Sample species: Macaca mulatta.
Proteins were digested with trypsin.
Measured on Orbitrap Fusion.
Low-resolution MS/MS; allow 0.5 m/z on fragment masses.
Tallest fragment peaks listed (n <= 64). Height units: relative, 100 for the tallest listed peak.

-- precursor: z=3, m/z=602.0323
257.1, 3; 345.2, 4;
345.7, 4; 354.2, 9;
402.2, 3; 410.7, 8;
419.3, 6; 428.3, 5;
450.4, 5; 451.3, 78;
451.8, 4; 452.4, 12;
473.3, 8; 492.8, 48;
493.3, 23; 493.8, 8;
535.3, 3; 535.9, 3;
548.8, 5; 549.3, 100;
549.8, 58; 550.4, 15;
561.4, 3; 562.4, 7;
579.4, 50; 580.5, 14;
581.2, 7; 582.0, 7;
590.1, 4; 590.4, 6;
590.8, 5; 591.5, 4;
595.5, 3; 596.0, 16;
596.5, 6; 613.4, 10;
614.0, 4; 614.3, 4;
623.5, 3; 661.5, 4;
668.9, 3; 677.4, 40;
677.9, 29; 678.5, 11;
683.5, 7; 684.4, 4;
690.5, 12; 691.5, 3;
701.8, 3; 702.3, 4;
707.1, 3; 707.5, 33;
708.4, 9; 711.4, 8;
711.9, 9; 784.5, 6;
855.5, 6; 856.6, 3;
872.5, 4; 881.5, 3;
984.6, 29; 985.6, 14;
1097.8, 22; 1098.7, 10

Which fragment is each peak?
451.3	y1 +K[TMTpro]
579.4	y2 +Q
707.5	y3 +Q
354.2	y3++
410.7	y4++ +I
402.2	b1 +[TMTpro]-P
473.3	b2 +A
683.5	b4 +PL
784.5	b5 +T
855.5	b6 +A
428.3	b6++
984.6	b7 +E
492.8	b7++
1097.8	b8 +I
549.3	b8++
613.4	b9++ +Q
677.4	b10++ +Q
562.4	y2-NH3
690.5	y3-NH3
419.3	b6-H2O++
596.0	parent-H2O+++
580.5	y2 isotope
691.5	y3-NH3 isotope
708.4	y3 isotope
856.6	b6 isotope
985.6	b7 isotope
1098.7	b8 isotope

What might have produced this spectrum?
[TMTpro]-PAPLTAEIQQK[TMTpro]
Reliability: 99%
Also possible: nothing close